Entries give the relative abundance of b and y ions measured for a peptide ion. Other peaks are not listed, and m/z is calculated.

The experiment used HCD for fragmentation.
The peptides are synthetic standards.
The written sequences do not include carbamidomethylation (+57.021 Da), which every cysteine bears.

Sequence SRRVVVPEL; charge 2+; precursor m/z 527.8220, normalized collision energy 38
Ion at 132.102, int. 239 = y1
Ion at 250.159, int. 174 = b4 2+
Ion at 261.145, int. 130 = y2
Ion at 299.693, int. 391 = b5 2+
Ion at 349.227, int. 500 = b6 2+
Ion at 358.197, int. 1000 = y3
Ion at 397.753, int. 261 = b7 2+
Ion at 400.242, int. 65 = b3
Ion at 457.266, int. 65 = y4
Ion at 462.275, int. 739 = b8 2+
Ion at 484.306, int. 43 = y8 2+
Ion at 499.310, int. 87 = b4
Ion at 598.378, int. 239 = b5
Ion at 697.447, int. 348 = b6
Ion at 811.504, int. 65 = y7
Ion at 923.542, int. 22 = b8

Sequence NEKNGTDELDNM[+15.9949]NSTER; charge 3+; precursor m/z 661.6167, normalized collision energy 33
Ion at 175.119, int. 340 = y1
Ion at 244.093, int. 240 = b2
Ion at 304.162, int. 200 = y2
Ion at 372.188, int. 90 = b3
Ion at 377.163, int. 110 = y6 2+
Ion at 380.167, int. 80 = b7 2+
Ion at 405.209, int. 440 = y3
Ion at 434.185, int. 120 = y7 2+
Ion at 444.688, int. 210 = b8 2+
Ion at 486.231, int. 110 = b4
Ion at 492.241, int. 590 = y4
Ion at 501.230, int. 30 = b9 2+
Ion at 548.240, int. 40 = y9 2+
Ion at 558.744, int. 40 = b10 2+
Ion at 606.284, int. 1000 = y5
Ion at 644.300, int. 80 = b6
Ion at 753.320, int. 360 = y6
Ion at 759.327, int. 350 = b7
Ion at 867.362, int. 510 = y7
Ion at 870.379, int. 200 = y15 2+
Ion at 888.369, int. 580 = b8
Ion at 982.389, int. 790 = y8
Ion at 1001.453, int. 100 = b9
Ion at 1095.474, int. 150 = y9
Ion at 1116.480, int. 150 = b10

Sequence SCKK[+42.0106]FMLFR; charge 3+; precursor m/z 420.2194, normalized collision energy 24
Ion at 175.119, int. 90 = y1
Ion at 218.139, int. 40 = y3 2+
Ion at 248.070, int. 80 = b2
Ion at 273.639, int. 60 = b4 2+
Ion at 283.660, int. 40 = y4 2+
Ion at 322.187, int. 460 = y2
Ion at 347.173, int. 170 = b5 2+
Ion at 357.194, int. 20 = y5 2+
Ion at 376.165, int. 10 = b3
Ion at 412.693, int. 60 = b6 2+
Ion at 435.271, int. 1000 = y3
Ion at 442.247, int. 20 = y6 2+
Ion at 506.294, int. 420 = y7 2+
Ion at 546.270, int. 160 = b4
Ion at 566.312, int. 600 = y4
Ion at 586.309, int. 410 = y8 2+
Ion at 693.339, int. 250 = b5
Ion at 713.380, int. 160 = y5
Ion at 824.379, int. 80 = b6
Ion at 883.486, int. 70 = y6

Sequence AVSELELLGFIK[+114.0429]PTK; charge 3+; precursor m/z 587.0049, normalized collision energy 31
Ion at 147.113, int. 80 = y1
Ion at 171.113, int. 420 = b2
Ion at 248.160, int. 40 = y2
Ion at 258.145, int. 40 = b3
Ion at 294.179, int. 20 = y4 2+
Ion at 345.213, int. 560 = y3
Ion at 350.721, int. 70 = y5 2+
Ion at 387.187, int. 30 = b4
Ion at 424.255, int. 30 = y6 2+
Ion at 452.766, int. 30 = y7 2+
Ion at 500.271, int. 20 = b5
Ion at 509.308, int. 40 = y8 2+
Ion at 565.850, int. 30 = y9 2+
Ion at 587.351, int. 540 = y4
Ion at 629.314, int. 110 = b6
Ion at 630.372, int. 20 = y10 2+
Ion at 686.914, int. 50 = y11 2+
Ion at 700.435, int. 270 = y5
Ion at 742.398, int. 120 = b7
Ion at 794.951, int. 90 = y13 2+
Ion at 847.504, int. 150 = y6
Ion at 855.482, int. 20 = b8
Ion at 904.525, int. 1000 = y7
Ion at 912.504, int. 40 = b9
Ion at 1017.609, int. 350 = y8
Ion at 1130.693, int. 140 = y9
Ion at 1259.736, int. 60 = y10

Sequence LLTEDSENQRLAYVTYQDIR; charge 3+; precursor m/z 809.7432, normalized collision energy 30
Ion at 175.119, int. 159 = y1
Ion at 227.175, int. 284 = b2
Ion at 288.203, int. 534 = y2
Ion at 531.289, int. 45 = y4
Ion at 593.789, int. 34 = b10 2+
Ion at 694.352, int. 102 = y5
Ion at 763.410, int. 34 = y12 2+
Ion at 795.400, int. 273 = y6
Ion at 820.431, int. 125 = y13 2+
Ion at 894.468, int. 182 = y7
Ion at 928.469, int. 386 = y15 2+
Ion at 985.982, int. 386 = y16 2+
Ion at 1050.503, int. 261 = y17 2+
Ion at 1057.531, int. 159 = y8
Ion at 1101.027, int. 1000 = y18 2+
Ion at 1128.568, int. 91 = y9
Ion at 1157.569, int. 170 = y19 2+

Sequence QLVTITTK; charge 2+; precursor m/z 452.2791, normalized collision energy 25
Ion at 147.113, int. 100 = y1
Ion at 242.150, int. 130 = b2
Ion at 248.160, int. 140 = y2
Ion at 282.174, int. 30 = y5 2+
Ion at 331.708, int. 160 = y6 2+
Ion at 341.218, int. 40 = b3
Ion at 349.208, int. 400 = y3
Ion at 462.292, int. 310 = y4
Ion at 563.340, int. 1000 = y5
Ion at 662.408, int. 740 = y6
Ion at 775.492, int. 80 = y7

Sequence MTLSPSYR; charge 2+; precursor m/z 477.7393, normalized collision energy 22
Ion at 233.095, int. 480 = b2
Ion at 261.637, int. 70 = y4 2+
Ion at 305.153, int. 20 = y5 2+
Ion at 346.180, int. 50 = b3
Ion at 361.695, int. 40 = y6 2+
Ion at 412.219, int. 40 = y7 2+
Ion at 425.214, int. 10 = y3
Ion at 433.212, int. 140 = b4
Ion at 522.267, int. 620 = y4
Ion at 609.299, int. 710 = y5
Ion at 722.383, int. 1000 = y6
Ion at 823.431, int. 360 = y7

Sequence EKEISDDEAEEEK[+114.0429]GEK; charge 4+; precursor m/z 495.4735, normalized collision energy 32
Ion at 147.113, int. 540 = y1
Ion at 258.145, int. 230 = b2
Ion at 276.155, int. 190 = y2
Ion at 333.177, int. 820 = y3
Ion at 352.682, int. 60 = y5 2+
Ion at 387.187, int. 270 = b3
Ion at 417.204, int. 70 = y6 2+
Ion at 500.271, int. 200 = b4
Ion at 517.243, int. 490 = y8 2+
Ion at 575.315, int. 630 = y4
Ion at 581.765, int. 100 = y9 2+
Ion at 639.278, int. 80 = y10 2+
Ion at 696.792, int. 100 = y11 2+
Ion at 704.357, int. 460 = y5
Ion at 740.308, int. 80 = y12 2+
Ion at 817.357, int. 250 = b7
Ion at 833.400, int. 1000 = y6
Ion at 946.400, int. 70 = b8
Ion at 962.443, int. 530 = y7
Ion at 1033.480, int. 430 = y8